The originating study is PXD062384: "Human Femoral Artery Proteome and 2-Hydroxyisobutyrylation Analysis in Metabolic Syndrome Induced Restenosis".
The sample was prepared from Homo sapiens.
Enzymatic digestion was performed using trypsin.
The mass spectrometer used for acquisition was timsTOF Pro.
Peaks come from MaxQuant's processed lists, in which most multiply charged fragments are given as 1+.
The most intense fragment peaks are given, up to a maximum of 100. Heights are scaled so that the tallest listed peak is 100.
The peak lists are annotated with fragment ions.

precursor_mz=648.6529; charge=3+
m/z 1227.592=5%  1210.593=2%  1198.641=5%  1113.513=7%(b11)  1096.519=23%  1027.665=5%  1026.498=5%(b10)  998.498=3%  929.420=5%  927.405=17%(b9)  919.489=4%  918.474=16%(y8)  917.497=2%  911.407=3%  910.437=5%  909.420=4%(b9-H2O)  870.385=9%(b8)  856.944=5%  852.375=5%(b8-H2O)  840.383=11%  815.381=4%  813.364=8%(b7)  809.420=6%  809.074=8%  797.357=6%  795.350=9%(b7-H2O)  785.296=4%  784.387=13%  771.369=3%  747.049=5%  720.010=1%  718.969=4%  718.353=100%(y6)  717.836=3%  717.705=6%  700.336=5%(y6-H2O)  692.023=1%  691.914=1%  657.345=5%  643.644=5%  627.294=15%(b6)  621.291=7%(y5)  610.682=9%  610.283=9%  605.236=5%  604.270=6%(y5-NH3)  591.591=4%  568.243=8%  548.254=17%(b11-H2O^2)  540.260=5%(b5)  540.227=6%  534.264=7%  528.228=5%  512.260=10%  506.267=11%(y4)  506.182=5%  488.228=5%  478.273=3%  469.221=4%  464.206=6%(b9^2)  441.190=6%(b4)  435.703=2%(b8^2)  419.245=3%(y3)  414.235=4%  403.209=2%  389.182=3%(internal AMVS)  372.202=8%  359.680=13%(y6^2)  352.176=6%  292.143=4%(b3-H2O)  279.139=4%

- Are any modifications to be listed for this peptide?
  Yes, the peptide is modified: deamidation on N14.

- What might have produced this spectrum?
  HTAMVSWGGVSIPN(deam)SPFR
Reliability: very high

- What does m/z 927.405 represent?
  m/z 927.405 is labelled b9, which refers to the first 9 residues (HTAMVSWGG), charge 1+.

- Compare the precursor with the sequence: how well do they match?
  m/z calculated: 648.6526. Resulting error: +0.5 ppm.

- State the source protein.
  Filamin-A (FLNA, P21333), residues 743 to 760.

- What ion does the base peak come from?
  m/z 718.353 represents y6, namely the last 6 residues (PNSPFR), charge 1+.